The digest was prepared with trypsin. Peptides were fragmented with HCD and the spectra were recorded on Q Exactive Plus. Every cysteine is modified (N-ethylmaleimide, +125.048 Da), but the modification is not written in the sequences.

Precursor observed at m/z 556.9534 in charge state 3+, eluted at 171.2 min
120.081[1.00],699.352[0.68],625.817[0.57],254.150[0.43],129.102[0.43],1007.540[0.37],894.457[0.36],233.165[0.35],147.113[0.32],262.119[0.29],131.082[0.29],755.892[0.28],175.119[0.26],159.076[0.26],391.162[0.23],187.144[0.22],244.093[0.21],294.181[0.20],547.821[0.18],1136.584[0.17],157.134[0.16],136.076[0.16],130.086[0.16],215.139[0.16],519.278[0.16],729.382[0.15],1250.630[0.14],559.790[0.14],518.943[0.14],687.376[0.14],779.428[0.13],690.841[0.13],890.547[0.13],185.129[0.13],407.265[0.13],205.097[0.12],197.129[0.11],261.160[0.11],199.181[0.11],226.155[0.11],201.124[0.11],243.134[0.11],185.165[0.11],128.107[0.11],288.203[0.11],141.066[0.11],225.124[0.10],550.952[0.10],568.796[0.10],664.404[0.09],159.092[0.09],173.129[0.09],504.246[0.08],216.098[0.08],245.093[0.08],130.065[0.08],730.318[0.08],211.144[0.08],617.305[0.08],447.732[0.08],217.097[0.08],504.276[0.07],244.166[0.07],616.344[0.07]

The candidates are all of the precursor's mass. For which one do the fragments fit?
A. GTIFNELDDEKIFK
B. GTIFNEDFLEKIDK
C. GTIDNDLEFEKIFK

Best fit: A
Counting the matched b and y ions gives 16 for A, 10 for B and 7 for C.

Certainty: very strong
Marked peaks:
imm F	120.081
y1-H2O	129.102
y1-NH3	130.086
a2	131.082
b2-H2O	141.066
y1	147.113
b2	159.076
internal-TI-CO	187.144
internal-TI-H2O	197.129
internal-TI	215.139
internal-NE-CO	216.098
internal-EL-H2O	225.124
internal-IF-CO	233.165
internal-EL	243.134
internal-NE	244.093
a3	244.166
b3-H2O	254.150
internal-IF	261.160
internal-FN	262.119
y2	294.181
internal-FNE	391.162
y3	407.265
y7++	447.732
internal-IFNE	504.246
y8++	504.276
precursor-H2O+++	550.952
y9-H2O++	559.790
y9++	568.796
y10-NH3++	617.305
y10++	625.817
y5	664.404
y11-NH3++	690.841
y11++	699.352
y12++	755.892
y6	779.428
y7	894.457
y8	1007.540
y9	1136.584
y10	1250.630